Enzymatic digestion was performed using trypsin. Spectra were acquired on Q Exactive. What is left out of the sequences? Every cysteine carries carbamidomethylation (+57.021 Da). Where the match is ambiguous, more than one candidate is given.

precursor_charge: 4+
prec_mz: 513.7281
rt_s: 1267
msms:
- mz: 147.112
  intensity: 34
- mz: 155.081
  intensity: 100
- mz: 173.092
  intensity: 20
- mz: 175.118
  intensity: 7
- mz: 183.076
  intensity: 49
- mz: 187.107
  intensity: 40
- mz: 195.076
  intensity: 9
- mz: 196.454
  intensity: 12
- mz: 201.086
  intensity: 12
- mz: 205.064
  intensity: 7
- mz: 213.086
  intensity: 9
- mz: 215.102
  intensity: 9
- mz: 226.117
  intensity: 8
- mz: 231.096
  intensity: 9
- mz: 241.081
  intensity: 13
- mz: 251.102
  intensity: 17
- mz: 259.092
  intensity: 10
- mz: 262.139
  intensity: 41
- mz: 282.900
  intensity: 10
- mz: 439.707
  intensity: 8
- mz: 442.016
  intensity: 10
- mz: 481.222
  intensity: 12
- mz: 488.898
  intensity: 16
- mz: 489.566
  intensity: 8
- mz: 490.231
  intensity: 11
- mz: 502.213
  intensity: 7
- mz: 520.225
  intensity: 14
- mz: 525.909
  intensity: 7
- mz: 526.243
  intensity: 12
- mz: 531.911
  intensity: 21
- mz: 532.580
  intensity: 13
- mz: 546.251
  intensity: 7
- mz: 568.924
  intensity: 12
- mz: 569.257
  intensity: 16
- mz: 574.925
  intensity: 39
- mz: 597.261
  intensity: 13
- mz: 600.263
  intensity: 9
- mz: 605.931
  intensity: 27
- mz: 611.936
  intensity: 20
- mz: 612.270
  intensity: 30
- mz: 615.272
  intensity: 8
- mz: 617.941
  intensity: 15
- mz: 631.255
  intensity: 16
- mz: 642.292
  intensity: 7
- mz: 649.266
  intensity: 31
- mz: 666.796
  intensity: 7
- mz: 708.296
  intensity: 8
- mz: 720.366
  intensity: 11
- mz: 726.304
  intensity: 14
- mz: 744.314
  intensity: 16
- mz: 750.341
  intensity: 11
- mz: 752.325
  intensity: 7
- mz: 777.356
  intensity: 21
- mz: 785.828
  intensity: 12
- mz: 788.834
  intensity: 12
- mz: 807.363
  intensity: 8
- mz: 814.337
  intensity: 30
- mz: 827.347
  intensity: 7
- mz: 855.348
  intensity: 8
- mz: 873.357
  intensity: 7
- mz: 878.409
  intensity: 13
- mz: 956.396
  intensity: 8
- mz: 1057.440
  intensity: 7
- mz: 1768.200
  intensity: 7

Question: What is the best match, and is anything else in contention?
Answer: EAEEERAEETTKEEEDK - 0.99

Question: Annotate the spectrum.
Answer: 147.112 is y1, 173.092 is a2, 183.076 is b2-H2O, 201.086 is b2, 213.086 is internal ET-H2O, 231.096 is internal ET, 241.081 is internal EE-H2O, 259.092 is internal EE, 262.139 is y2, 439.707 is y7 2+, 481.222 is y8-H2O 2+, 488.898 is y12 3+, 490.231 is y8 2+, 502.213 is y4-H2O, 520.225 is y4, 531.911 is y13 3+, 574.925 is y14 3+, 617.941 is y15 3+, 631.255 is y5-H2O, 649.266 is y5, 726.304 is b6-H2O, 744.314 is b6, 777.356 is y6, 878.409 is y7

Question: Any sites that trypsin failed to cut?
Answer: The missed-cleavage count is 2, with no cut after R6 and K12.

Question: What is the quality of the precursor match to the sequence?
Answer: The calculated value is m/z 513.7276, and the resulting error is +0.9 ppm.

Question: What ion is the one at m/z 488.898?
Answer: mz=488.898; ion=y12 3+; description=the last 12 residues (RAEETTKEEEDK), charge 3+